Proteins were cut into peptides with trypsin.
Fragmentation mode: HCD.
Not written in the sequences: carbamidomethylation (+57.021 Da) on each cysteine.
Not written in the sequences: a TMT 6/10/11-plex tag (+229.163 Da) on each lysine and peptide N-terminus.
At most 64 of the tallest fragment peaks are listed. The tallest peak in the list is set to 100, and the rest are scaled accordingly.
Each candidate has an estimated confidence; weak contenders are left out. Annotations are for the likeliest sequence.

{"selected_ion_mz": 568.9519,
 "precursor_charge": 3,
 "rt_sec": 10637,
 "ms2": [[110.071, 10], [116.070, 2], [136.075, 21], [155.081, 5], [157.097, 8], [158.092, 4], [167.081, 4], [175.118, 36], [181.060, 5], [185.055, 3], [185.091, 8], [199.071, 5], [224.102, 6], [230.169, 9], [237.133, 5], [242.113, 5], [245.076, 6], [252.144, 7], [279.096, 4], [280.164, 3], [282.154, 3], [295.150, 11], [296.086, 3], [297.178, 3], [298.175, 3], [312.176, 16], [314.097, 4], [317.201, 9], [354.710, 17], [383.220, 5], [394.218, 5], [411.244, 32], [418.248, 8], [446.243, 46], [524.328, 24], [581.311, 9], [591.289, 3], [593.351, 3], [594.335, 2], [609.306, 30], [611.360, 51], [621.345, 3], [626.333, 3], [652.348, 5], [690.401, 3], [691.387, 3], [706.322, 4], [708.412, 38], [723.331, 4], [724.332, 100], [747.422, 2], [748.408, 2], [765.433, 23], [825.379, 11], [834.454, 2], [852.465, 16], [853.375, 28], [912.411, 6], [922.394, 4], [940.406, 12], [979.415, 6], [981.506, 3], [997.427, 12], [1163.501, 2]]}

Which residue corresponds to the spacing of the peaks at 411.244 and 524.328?
The step is 113.084; leucine or isoleucine (L/I) has residue mass 113.084 and matches it.

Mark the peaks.
175.118 y1 +R; 312.176 y2 +H; 411.244 y3 +V; 524.328 y4 +I; 611.360 y5 +S; 708.412 y6 +P; 354.710 y6²⁺; 765.433 y7 +G; 383.220 y7²⁺; 852.465 y8 +S; 981.506 y9 +E; 317.201 b1 +S; 446.243 b2 +E; 609.306 b3 +Y; 724.332 b4 +D; 853.375 b5 +E; 940.406 b6 +S; 997.427 b7 +G; 158.092 y1-NH3; 295.150 y2-NH3; 394.218 y3-NH3; 593.351 y5-H2O; 594.335 y5-NH3; 297.178 y5-H2O²⁺; 690.401 y6-H2O; 691.387 y6-NH3; 747.422 y7-H2O; 748.408 y7-NH3; 834.454 y8-H2O; 591.289 b3-H2O; 706.322 b4-H2O; 922.394 b6-H2O; 979.415 b7-H2O; 1163.501 b9-H2O; 418.248 a2; 581.311 a3; 825.379 a5; 912.411 a6; 155.081 internal-GP; 157.097 internal-PS-CO; 167.081 internal-PS-H2O; 185.091 internal-PS; 224.102 internal-SGP-H2O; 237.133 internal-VH; 242.113 internal-SGP; 245.076 internal-DE; 279.096 internal-YD; 280.164 internal-PSI-H2O; 298.175 internal-PSI; 110.071 imm H; 136.075 imm Y; 230.169 tag ion

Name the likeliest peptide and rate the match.
SEYDESGPSIVHR
ID confidence: firm

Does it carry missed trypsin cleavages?
Zero missed sites.

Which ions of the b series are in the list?
b1, b2, b3, b4, b5, b6 and b7.

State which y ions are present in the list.
y1, y2, y3, y4, y5, y6, y7, y8 and y9.

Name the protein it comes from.
Actin (P53498), residues 362 to 374.